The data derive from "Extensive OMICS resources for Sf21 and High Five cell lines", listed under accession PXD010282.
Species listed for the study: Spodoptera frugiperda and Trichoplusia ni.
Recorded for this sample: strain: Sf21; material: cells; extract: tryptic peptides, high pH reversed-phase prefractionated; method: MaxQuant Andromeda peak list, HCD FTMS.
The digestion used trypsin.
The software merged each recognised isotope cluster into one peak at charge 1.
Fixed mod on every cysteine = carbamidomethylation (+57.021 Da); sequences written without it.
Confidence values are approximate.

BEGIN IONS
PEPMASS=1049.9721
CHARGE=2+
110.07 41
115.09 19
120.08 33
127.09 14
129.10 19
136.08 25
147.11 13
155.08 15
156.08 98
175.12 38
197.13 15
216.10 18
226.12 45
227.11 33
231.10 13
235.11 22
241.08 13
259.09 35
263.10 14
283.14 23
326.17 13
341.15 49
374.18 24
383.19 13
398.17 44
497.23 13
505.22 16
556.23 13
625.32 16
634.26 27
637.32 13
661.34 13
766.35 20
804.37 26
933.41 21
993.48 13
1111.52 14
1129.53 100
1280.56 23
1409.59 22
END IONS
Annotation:
mz,ion
156.08,y1 +H
227.11,y2 +A
374.18,y3 +F
505.22,y4 +M
634.26,y5 +E
804.37,y7 +GI
933.41,y8 +E
1129.53,y10 +PV
259.09,b2 +EE
1111.52,y10-18
241.08,b2-18
231.10,a2
127.09,int GP-28
155.08,int GP
197.13,int PV
216.10,int SQ
226.12,int PQ
283.14,int GPQ
326.17,int PVE
341.15,int PQD
383.19,int EVGP
398.17,int GPQD
556.23,int PQDSQ
625.32,int PVEGIE
110.07,immonium H
120.08,immonium F
Assignment: EEVGPQDSQPVEGIEMFAH
Probability correct: 99%
Mods: none | Elemental formula: C90H135N23O33S | Monoisotopic mass: 2097.9313 Da | Intensity explained: 74% | Termini: one end was not made by the enzyme